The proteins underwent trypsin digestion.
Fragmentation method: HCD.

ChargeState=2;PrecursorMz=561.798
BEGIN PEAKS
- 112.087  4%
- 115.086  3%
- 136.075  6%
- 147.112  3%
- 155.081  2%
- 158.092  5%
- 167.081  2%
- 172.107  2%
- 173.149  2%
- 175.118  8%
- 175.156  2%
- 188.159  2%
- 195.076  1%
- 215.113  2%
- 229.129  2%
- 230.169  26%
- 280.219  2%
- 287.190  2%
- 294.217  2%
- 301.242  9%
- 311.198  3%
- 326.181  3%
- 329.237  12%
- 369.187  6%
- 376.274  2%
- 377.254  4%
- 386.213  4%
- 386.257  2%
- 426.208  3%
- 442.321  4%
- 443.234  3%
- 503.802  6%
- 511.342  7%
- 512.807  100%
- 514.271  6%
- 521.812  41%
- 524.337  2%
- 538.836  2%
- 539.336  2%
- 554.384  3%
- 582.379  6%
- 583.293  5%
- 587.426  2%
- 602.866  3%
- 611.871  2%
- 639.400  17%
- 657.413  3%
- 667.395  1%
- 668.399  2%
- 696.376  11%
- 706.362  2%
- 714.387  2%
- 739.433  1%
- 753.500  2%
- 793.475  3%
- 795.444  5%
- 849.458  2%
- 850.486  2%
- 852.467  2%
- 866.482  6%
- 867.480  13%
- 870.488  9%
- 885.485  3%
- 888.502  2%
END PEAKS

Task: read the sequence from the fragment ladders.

The 2+ precursor at m/z 561.798 corresponds to a neutral mass of 1121.581 Da.

The y ladder begins at 19.018 (water plus a proton) and is read from the C-terminus:
y1 175.118: +156.100 = R
y ion 386.213: +211.095 = maybe N + P; order not shown
y ion 443.234: +57.021 = G
y ion 514.271: +71.037 = A
The gap from the last y ion to the whole peptide (MH+) is 608.32, which corresponds to a gap that this step does not resolve

Take a proton (1.007) as the start and read the b series from the N-terminus:
b1 329.237: +328.230 = V with the terminal +229.16
b2 442.321: +113.084 = L/I

Between the cleavages of b 442.321 and y 514.271, by the precursor mass: 167.00 = S(+79.97)

These singly charged ions give only part of the sequence: [TMT6plex]-VLS[Phospho]AG(211.095 Da)R. Any L could be I.

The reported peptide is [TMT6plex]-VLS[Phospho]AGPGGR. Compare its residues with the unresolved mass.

211.095: PGG, 211.096 by calculation
The whole peptide comes to 1121.580 Da, against 1121.581 measured.

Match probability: 0.99
Fragment assignments: 112.087: R-NH3 immonium, 155.081: internal GP, 158.092: y1-NH3, 175.118: y1, 215.113: y2-NH3, 230.169: cleaved tag, 301.242: a1, 329.237: b1, 369.187: y4-NH3, 386.213: y4, 426.208: y5-NH3, 442.321: b2, 443.234: y5, 511.342: b3-H3PO4, 512.807: precursor-H3PO4++, 514.271: y6, 582.379: b4-H3PO4, 583.293: y7-H3PO4, 639.400: b5-H3PO4, 696.376: y8-H3PO4, 793.475: b7-H3PO4